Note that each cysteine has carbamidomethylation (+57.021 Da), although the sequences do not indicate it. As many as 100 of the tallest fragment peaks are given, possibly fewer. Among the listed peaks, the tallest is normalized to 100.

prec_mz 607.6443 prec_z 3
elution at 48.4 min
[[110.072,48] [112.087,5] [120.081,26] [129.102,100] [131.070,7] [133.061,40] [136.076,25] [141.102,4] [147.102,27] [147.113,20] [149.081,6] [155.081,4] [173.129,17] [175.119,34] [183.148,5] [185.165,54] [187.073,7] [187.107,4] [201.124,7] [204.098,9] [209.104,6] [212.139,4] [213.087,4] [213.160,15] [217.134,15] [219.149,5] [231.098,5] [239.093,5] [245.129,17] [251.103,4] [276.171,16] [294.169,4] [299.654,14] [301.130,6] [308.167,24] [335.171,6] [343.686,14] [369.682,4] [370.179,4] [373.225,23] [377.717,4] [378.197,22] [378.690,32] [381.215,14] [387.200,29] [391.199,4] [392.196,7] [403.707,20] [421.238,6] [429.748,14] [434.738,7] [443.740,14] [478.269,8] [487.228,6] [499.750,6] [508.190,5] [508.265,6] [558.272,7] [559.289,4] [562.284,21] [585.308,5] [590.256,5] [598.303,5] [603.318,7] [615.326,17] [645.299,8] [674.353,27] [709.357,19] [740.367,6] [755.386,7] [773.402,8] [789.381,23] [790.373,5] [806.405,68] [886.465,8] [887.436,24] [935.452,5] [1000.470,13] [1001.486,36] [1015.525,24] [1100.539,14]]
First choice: KSVYHASLEPFKTEAN (0.99)
Modifications: none
Formula: C82H125N21O26
Explained intensity: 60%
Bond coverage: 10 of 15
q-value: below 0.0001
From protein: 2-oxoglutarate-dependent dioxygenase 2 (16DOX, Q40131)
Order not shown by the fragments: K1-Y4, K12-E14
Annotated peaks: 110.072 [H immonium] | 120.081 [F immonium] | 133.061 [y1] | 136.076 [Y immonium] | 173.129 [internal SL-CO] | 187.073 [y2-NH3] | 187.107 [internal SV] | 201.124 [internal SL] | 204.098 [y2] | 209.104 [internal HA] | 213.087 [internal TE-H2O] | 217.134 [internal PF-CO] | 231.098 [internal TE] | 245.129 [internal PF] | 276.171 [internal FK] | 299.654 [b5-NH3(2+)] | 301.130 [internal YH] | 308.167 [b5(2+)] | 335.171 [b6-NH3(2+)] | 343.686 [b6(2+)] | 373.225 [internal PFK] | 378.197 [b7-H2O(2+)] | 378.690 [b7-NH3(2+)] | 387.200 [b7(2+)] | 403.707 [y7(2+)] | 434.738 [b8-H2O(2+)] | 443.740 [b8(2+)] | 478.269 [b4] | 487.228 [internal SVYH] | 499.750 [b9-NH3(2+)] | 508.265 [b9(2+)] | 559.289 [y10-H2O(2+)] | 562.284 [y5] | 598.303 [b5-NH3] | 603.318 [internal PFKTE] | 615.326 [b5] | 674.353 [internal PFKTEA] | 709.357 [y6] | 755.386 [b7-H2O] | 773.402 [b7] | 789.381 [y7-NH3] | 806.405 [y7] | 886.465 [b8] | 935.452 [y8] | 1015.525 [b9]

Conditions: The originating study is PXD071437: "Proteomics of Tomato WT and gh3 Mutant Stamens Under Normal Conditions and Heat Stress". Sample origin: Solanum lycopersicum. Recorded for this sample: strain: Micro-Tom; material: stamens from 10 mm floral buds. The digesting enzyme was trypsin. The spectra were recorded on Q Exactive.